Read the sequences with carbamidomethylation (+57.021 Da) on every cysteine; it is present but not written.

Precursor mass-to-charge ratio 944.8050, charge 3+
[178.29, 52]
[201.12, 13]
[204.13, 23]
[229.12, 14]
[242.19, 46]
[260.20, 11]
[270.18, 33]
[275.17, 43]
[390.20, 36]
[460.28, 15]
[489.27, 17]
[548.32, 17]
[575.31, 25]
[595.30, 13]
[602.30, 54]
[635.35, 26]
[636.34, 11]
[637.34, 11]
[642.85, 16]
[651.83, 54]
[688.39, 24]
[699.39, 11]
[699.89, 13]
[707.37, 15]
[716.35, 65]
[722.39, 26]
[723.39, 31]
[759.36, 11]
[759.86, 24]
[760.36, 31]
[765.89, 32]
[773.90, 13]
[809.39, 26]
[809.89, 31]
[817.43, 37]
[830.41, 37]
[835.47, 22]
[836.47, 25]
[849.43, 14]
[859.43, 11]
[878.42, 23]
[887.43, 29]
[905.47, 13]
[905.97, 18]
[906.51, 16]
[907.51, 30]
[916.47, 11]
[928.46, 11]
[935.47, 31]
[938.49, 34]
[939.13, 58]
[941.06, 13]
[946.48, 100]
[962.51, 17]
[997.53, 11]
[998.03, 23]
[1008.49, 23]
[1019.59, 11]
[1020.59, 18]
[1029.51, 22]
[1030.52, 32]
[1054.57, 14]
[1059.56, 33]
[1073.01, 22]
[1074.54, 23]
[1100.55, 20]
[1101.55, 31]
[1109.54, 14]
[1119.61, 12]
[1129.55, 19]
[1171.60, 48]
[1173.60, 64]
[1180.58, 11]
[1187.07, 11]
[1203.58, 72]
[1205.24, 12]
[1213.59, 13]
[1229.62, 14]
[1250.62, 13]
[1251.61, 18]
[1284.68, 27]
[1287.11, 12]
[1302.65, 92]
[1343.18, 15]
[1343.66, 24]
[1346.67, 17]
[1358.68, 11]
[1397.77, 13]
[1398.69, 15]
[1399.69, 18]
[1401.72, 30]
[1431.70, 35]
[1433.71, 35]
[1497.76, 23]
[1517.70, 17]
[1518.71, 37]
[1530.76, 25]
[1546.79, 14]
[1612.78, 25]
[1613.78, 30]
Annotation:
201.12  internal VE-CO
229.12  internal VE
242.19  y2-H2O
260.20  y2
460.28  y4
575.31  y5
595.30  b5
602.30  b11^2+
651.83  b12^2+
688.39  y6
716.35  b13^2+
765.89  b14^2+
817.43  y7
830.41  b15^2+
878.42  b8
887.43  b16^2+
928.46  y8-H2O
939.13  precursor-NH3^3+
946.48  y8
1008.49  b18^2+
1059.56  y9
1073.01  b19^2+
1074.54  b10
1129.55  b20^2+
1173.60  y10
1187.07  b21^2+
1203.58  b11
1287.11  b23^2+
1302.65  b12
1343.66  b24^2+
1401.72  y12
1431.70  b13
1530.76  b14
Candidate: ASWLHPDAPVEVEVENLEELDEALK
Conf.: 0.99
Other candidates: none
Modifications: none
Chemical formula: C126H194N30O44
Theoretical neutral mass: 2831.3865 Da
Precursor mass error: +2.3 ppm
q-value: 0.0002
Residues the ladder does not order: A1-H5, P6-A8, P9-V10, E22-A23

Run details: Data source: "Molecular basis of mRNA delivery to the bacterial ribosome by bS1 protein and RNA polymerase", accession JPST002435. Sample origin: Escherichia coli. Sample conditions: fraction: peptide SEC fraction 6. Digestion was done with trypsin. Instrument: Orbitrap Fusion Lumos, HCD.